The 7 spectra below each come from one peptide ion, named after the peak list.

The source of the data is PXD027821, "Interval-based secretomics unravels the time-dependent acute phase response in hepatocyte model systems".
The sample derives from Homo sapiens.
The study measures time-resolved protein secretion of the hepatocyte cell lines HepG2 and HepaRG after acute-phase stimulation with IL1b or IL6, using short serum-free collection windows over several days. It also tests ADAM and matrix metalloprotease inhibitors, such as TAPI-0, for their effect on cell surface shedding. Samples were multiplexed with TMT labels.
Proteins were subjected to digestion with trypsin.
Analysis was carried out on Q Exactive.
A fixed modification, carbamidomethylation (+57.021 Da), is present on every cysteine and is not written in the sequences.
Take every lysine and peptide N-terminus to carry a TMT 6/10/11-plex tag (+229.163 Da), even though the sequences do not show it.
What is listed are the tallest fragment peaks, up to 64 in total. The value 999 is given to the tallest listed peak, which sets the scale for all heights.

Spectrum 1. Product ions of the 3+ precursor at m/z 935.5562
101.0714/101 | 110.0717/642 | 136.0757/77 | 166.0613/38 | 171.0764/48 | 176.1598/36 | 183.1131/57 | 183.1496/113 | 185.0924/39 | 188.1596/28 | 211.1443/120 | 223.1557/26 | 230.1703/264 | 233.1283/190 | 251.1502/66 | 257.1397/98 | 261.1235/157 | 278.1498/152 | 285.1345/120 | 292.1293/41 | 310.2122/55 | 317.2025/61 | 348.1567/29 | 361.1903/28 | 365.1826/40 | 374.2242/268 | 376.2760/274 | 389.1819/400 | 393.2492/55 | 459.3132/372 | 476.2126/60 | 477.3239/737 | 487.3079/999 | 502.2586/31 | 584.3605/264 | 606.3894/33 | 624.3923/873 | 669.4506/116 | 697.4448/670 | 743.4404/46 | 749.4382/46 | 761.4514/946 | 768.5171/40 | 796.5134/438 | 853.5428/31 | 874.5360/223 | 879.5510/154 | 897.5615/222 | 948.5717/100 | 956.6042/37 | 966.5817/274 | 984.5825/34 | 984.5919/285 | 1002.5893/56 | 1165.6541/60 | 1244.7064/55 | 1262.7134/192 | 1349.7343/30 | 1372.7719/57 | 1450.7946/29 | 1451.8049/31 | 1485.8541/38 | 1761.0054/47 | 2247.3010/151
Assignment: SGIPIVTSPYQIHFTKTPK via the M+3 peak, 0.99
Molecular formula: C123[13C]12H216N27[15N]3O33; Source protein: Complement C3 (C3, P01024); Taxon: Homo sapiens; Order not shown by the fragments: P9-Y10, H13-P18
Fragment assignments: b3 at 487.3079, b5 at 697.4448, immonium H at 110.0717, b6 at 796.5134, PYQ internal at 389.1819, a3 at 459.3132, b8 at 984.5919, b8-H2O at 966.5817, y1 at 376.2760, b2 at 374.2242, b4 at 584.3605, cleaved tag at 230.1703, b7 at 897.5615, PY-CO internal at 233.1283, PY internal at 261.1235, b7-H2O at 879.5510, HF internal at 285.1345, IP internal at 211.1443, a5 at 669.4506, IP-CO internal at 183.1496, immonium Q at 101.0714, HF-CO internal at 257.1397, immonium Y at 136.0757, IH internal at 251.1502, b1 at 317.2025, SPYQ internal at 476.2126, b11 at 1372.7719, PIV internal at 310.2122, b10 at 1244.7064, HFTK internal at 743.4404, YQ internal at 292.1293, a6 at 768.5171, SP internal at 185.0924, b12 at 1485.8541, a8 at 956.6042, SPY internal at 348.1567, IH-CO internal at 223.1557

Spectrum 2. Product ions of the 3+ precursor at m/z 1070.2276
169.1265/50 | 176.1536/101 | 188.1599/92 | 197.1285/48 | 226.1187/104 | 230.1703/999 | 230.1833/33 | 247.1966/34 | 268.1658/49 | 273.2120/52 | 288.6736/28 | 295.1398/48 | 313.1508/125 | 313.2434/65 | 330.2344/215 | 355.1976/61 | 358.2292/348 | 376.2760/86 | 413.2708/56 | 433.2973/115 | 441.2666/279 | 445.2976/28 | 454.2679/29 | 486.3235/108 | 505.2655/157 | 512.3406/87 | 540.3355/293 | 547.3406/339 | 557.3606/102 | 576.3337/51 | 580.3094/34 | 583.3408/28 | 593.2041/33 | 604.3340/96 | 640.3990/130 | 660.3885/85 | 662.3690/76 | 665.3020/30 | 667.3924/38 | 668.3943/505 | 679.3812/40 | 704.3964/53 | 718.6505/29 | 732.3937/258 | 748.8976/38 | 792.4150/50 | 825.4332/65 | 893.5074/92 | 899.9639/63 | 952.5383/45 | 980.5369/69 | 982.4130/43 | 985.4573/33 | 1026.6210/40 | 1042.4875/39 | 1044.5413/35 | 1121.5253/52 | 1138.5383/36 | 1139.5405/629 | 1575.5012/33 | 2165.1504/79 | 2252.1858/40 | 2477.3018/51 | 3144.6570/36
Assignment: QM(+15.99)VQPQSPVAVSQSKPGCYDNGK, 0.99
Molecular formula: C129[13C]12H229N34[15N]3O43S2; Source protein: Fibronectin (FN1, P02751); Taxon: Homo sapiens; Peptide ends: one end was not made by the enzyme; Order not shown by the fragments: P5-Q6, P8-V11, S12-Q13
Fragment assignments: cleaved tag at 230.1703, y8 at 1139.5405, b4-CH4SO at 668.3943, b1 at 358.2292, y3 at 547.3406, b3-CH4SO at 540.3355, b2-CH4SO at 441.2666, b4 at 732.3937, a1 at 330.2344, b2 at 505.2655, PQS internal at 313.1508, y2 at 433.2973, QP internal at 226.1187, b3 at 604.3340, b6-CH4SO at 893.5074, KPG internal at 512.3406, y1 at 376.2760, SQSK internal at 660.3885, y16 at 2165.1504, y4 at 662.3690, b7-CH4SO at 980.5369, y5 at 825.4332, y12++ at 899.9639, SPVA internal at 355.1976, a4 at 704.3964, y8-H2O at 1121.5253, a3 at 576.3337, y19 at 2477.3018, y10++ at 792.4150, PVA internal at 268.1658, PV internal at 197.1285, PQS-H2O internal at 295.1398, y17 at 2252.1858, y7 at 1042.4875, y9++ at 748.8976, b7 at 1044.5413, PQSPVA internal at 580.3094, PGCYD internal at 593.2041, y6 at 985.4573, PVAVS internal at 454.2679, SK internal at 445.2976

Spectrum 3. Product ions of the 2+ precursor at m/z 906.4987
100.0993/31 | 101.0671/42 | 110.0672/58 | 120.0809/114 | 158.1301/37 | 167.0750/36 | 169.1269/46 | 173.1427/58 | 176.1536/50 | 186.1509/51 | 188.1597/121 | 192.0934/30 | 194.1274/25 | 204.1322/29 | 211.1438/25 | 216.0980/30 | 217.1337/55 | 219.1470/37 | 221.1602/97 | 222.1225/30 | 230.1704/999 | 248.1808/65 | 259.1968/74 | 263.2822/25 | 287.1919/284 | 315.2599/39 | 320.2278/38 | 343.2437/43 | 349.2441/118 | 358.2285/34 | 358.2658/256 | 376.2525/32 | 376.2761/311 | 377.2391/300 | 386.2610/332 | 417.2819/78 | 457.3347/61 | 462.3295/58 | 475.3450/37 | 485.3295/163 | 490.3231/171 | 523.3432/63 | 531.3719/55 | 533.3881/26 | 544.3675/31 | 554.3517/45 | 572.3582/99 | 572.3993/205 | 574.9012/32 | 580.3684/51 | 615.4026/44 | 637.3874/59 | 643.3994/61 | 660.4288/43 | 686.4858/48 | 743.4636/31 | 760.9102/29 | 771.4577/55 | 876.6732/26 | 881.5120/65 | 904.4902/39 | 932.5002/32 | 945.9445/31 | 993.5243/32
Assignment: GVVSAQCPFGGFK, 0.99
Molecular formula: C77[13C]8H132N18[15N]2O21S; Source protein: Aldehyde dehydrogenase 1A1 (ALDH1A1, P00352); Taxon: Homo sapiens; Peptide ends: one end was not made by the enzyme; Order not shown by the fragments: P8-F9
Fragment assignments: cleaved tag at 230.1704, b2 at 386.2610, y1 at 376.2761, b1 at 287.1919, a2 at 358.2658, b3 at 485.3295, immonium F at 120.0809, b4 at 572.3582, a1 at 259.1968, y6 at 881.5120, y2 at 523.3432, b5 at 643.3994, a3 at 457.3347, y4 at 637.3874, b6 at 771.4577, y3 at 580.3684, b4-H2O at 554.3517, a5 at 615.4026, a6 at 743.4636, a4 at 544.3675

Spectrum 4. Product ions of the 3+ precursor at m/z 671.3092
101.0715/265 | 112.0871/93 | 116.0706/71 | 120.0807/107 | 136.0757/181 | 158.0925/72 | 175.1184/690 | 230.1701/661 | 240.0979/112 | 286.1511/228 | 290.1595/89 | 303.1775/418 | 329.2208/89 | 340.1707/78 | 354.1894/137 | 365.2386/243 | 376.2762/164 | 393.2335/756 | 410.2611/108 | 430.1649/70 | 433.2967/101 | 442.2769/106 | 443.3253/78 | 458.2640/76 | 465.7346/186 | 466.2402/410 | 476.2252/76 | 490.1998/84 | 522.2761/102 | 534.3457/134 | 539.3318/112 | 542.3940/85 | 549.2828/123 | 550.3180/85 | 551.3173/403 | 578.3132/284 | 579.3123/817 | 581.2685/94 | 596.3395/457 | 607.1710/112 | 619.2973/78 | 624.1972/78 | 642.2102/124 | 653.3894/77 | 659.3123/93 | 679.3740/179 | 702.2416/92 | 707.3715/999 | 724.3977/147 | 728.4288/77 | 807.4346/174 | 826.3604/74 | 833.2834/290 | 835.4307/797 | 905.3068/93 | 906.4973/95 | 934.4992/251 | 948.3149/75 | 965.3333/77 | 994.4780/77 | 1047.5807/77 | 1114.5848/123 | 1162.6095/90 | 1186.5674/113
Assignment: YWQQVIDMNDYQR, carrying an aluminium ion in place of three protons (+23.958 Da) at an undetermined site, 0.90
Source protein: UDP-glucose 6-dehydrogenase (UGDH, O60701); Taxon: Homo sapiens
Fragment assignments: b3 at 707.3715, b2 at 579.3123, b4 at 835.4307, b1 at 393.2335, y1 at 175.1184, cleaved tag at 230.1701, y2 at 303.1775, y3 at 466.2402, a2 at 551.3173, immonium Q at 101.0715, b5 at 934.4992, a1 at 365.2386, y2-NH3 at 286.1511, immonium Y at 136.0757, a3 at 679.3740, a4 at 807.4346, b7 at 1186.5674, a5 at 906.4973, y4 at 581.2685, immonium R-NH3 at 112.0871, y7 at 965.3333, b6 at 1047.5807, y7-NH3 at 948.3149, y1-NH3 at 158.0925

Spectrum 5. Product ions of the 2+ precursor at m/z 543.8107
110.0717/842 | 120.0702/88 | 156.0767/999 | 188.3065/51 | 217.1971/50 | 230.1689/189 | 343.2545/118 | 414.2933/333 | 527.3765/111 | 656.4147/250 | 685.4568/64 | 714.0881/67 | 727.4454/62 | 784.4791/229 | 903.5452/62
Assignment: LAIEAGFH, 0.99
Molecular formula: C48[13C]4H80N11[15N]O13; Source protein: Aldo-keto reductase family 1 member C2 (AKR1C2, P52895); Taxon: Homo sapiens; Peptide ends: one end was not made by the enzyme; Order not shown by the fragments: none
Fragment assignments: y1 at 156.0767, immonium H at 110.0717, b2 at 414.2933, b4 at 656.4147, b6 at 784.4791, cleaved tag at 230.1689, b1 at 343.2545, b3 at 527.3765, b5 at 727.4454

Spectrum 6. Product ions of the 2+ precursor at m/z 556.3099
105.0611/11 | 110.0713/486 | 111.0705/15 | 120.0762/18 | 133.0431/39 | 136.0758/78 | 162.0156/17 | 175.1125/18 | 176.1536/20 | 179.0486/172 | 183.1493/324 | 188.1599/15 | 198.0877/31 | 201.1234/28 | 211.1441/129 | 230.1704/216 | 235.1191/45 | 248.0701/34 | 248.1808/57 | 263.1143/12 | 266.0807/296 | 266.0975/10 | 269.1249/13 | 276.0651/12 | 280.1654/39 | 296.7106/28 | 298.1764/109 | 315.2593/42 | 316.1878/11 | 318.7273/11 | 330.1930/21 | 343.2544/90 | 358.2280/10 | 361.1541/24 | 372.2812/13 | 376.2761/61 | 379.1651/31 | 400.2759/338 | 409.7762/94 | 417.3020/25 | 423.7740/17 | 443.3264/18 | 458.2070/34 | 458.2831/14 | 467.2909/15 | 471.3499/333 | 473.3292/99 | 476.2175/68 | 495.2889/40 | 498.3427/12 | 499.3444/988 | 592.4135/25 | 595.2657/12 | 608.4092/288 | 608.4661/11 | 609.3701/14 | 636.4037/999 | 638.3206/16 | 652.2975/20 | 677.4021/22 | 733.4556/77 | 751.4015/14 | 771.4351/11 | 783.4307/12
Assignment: LGVHPLSC, 0.99
Molecular formula: C46[13C]4H83N12[15N]O13S; Source protein: L-lactate dehydrogenase A chain (LDHA, P00338); Taxon: Homo sapiens; Peptide ends: one end was not made by the enzyme; Order not shown by the fragments: none
Fragment assignments: b4 at 636.4037, b3 at 499.3444, immonium H at 110.0713, b2 at 400.2759, a3 at 471.3499, PL-CO internal at 183.1493, y2 at 266.0807, a4 at 608.4092, cleaved tag at 230.1704, y1 at 179.0486, PL internal at 211.1441, PLS internal at 298.1764, b1 at 343.2544, b5 at 733.4556, y4 at 476.2175, HP internal at 235.1191, a1 at 315.2593, immonium C(cam) at 133.0431, PLS-H2O internal at 280.1654, y2-H2O at 248.0701, y4-H2O at 458.2070, y3 at 379.1651, LS internal at 201.1234, y3-H2O at 361.1541, b6++ at 423.7740, b7++ at 467.2909, b7-H2O++ at 458.2831, a2 at 372.2812, y5-H2O at 595.2657, b5-H2O++ at 358.2280

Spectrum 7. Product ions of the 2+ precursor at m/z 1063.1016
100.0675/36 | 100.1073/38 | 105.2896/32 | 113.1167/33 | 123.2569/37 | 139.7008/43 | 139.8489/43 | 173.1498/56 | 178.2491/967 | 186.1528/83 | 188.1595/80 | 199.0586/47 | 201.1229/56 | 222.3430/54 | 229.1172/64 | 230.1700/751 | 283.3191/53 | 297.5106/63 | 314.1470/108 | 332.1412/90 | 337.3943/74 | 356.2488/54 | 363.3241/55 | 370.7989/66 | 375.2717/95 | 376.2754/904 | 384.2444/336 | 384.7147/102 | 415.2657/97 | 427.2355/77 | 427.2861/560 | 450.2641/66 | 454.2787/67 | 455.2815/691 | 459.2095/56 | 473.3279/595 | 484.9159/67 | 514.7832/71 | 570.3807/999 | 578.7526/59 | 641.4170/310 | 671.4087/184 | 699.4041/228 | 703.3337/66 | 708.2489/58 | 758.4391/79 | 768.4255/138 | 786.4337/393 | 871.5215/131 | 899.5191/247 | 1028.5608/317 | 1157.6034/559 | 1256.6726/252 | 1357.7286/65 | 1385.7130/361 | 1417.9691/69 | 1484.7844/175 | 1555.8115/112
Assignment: PGAPFSIEEVEVAPPK, 0.99
Molecular formula: C93[13C]8H159N19[15N]2O28; Source protein: Alcohol dehydrogenase 6 (ADH6, P28332); Taxon: Homo sapiens; Order not shown by the fragments: P1-G2, P4-F5
Fragment assignments: y3 at 570.3807, y1 at 376.2754, cleaved tag at 230.1700, b3 at 455.2815, y2 at 473.3279, a3 at 427.2861, b9 at 1157.6034, b6 at 786.4337, b11 at 1385.7130, b2 at 384.2444, b8 at 1028.5608, y4 at 641.4170, b10 at 1256.6726, b7 at 899.5191, b5 at 699.4041, a5 at 671.4087, b12 at 1484.7844, b6-H2O at 768.4255, a7 at 871.5215, b13 at 1555.8115, a6 at 758.4391, PFSIEE internal at 703.3337, EV internal at 229.1172, SI internal at 201.1229, SIEE internal at 459.2095, a2 at 356.2488